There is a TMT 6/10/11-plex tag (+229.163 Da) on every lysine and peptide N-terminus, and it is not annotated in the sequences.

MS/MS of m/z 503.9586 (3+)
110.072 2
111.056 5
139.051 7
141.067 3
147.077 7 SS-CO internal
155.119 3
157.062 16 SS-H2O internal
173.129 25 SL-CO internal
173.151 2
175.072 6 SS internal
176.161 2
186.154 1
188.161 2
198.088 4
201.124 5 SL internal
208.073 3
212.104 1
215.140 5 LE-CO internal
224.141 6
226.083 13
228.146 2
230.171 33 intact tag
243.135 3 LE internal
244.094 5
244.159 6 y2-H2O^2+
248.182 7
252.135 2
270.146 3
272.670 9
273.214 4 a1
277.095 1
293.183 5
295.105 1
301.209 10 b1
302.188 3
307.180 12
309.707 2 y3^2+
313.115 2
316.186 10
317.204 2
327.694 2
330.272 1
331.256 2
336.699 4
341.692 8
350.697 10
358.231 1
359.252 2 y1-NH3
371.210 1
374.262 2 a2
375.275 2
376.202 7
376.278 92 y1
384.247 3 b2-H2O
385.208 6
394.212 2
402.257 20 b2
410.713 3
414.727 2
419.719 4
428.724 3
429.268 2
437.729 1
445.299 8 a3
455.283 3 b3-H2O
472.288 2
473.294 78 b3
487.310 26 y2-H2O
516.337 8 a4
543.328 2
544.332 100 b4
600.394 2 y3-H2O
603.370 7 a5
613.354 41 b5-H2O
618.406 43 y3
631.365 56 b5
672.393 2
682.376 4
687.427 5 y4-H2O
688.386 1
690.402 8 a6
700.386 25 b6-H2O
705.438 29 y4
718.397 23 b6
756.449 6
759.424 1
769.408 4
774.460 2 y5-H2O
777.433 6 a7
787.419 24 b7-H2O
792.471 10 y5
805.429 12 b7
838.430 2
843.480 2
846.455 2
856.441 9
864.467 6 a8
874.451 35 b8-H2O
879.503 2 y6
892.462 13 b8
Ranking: {"ATAASSSSLEK": "near certain"}
Calculated mass: 1508.8452 Da | Error: +5.8 ppm | Matched intensity: 79% | Bonds covered: 9 of 10 | Measured neutral mass: 1508.854 Da | Cleavage: one end was not made by the enzyme

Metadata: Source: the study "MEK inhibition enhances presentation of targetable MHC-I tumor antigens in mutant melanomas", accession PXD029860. Sample: Homo sapiens. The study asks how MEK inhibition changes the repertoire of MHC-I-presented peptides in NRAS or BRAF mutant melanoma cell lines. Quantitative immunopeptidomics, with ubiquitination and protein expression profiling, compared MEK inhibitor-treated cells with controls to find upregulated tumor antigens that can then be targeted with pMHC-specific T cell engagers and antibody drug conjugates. Experimental condition: strain: SK-MEL-28; material: melanoma cells. Digestion of the proteins employed trypsin. Spectra were acquired by HCD fragmentation; the instrument was Orbitrap Exploris 480.